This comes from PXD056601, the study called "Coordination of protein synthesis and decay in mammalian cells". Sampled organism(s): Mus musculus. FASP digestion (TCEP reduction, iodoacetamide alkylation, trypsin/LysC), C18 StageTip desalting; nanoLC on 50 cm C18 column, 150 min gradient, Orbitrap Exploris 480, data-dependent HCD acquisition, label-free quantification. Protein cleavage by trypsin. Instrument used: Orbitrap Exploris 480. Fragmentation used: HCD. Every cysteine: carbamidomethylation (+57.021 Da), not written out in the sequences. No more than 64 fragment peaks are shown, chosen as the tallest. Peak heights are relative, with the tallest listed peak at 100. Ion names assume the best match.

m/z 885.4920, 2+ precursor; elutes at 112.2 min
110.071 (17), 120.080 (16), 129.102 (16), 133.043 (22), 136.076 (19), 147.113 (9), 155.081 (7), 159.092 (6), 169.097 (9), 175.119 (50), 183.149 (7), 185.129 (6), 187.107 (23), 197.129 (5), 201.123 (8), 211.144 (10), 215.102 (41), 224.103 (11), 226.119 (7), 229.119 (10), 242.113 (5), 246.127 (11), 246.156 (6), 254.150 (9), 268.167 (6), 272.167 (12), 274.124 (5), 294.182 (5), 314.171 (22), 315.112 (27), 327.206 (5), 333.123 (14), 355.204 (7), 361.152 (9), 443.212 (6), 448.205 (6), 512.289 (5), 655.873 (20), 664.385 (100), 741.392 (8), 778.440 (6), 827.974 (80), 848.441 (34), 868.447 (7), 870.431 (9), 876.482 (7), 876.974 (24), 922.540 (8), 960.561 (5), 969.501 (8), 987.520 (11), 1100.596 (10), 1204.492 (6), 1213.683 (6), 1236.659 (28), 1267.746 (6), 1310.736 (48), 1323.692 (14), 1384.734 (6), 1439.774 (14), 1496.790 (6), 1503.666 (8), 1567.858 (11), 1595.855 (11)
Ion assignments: 136.08 (Y immonium), 159.09 (W immonium), 175.12 (y1+), 183.15 (internal PL-CO), 187.11 (a2+), 201.12 (internal VE-CO), 211.14 (internal PL), 215.10 (b2+), 226.12 (internal PQ), 229.12 (internal VE), 314.17 (b3+), 443.21 (b4+), 655.87 (y10-NH3++), 664.39 (y10++), 778.44 (y12++), 827.97 (y13++), 848.44 (y6+), 876.48 (precursor-H2O++), 876.97 (precursor-NH3++), 922.54 (b8+), 987.52 (y7-NH3+), 1100.60 (y8-NH3+), 1213.68 (y9-NH3+), 1310.74 (y10-NH3+), 1439.77 (y11-NH3+), 1496.79 (b12+), 1567.86 (a13+), 1595.86 (b13+)
Likeliest peptide: DVVEPLLRPQWYVR [99%]
Elemental formula: C83H128N22O21; Theoretical neutral mass: 1768.9624 Da; Precursor mass error: +4.0 ppm; Backbone bonds with an ion: 7 of 13; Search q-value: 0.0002; Source protein: Valine--tRNA ligase (Vars1, Q9Z1Q9); Residues: 667-680; Protein's organism: Mus musculus; Order taken from the database: P5-R8, P9-Y12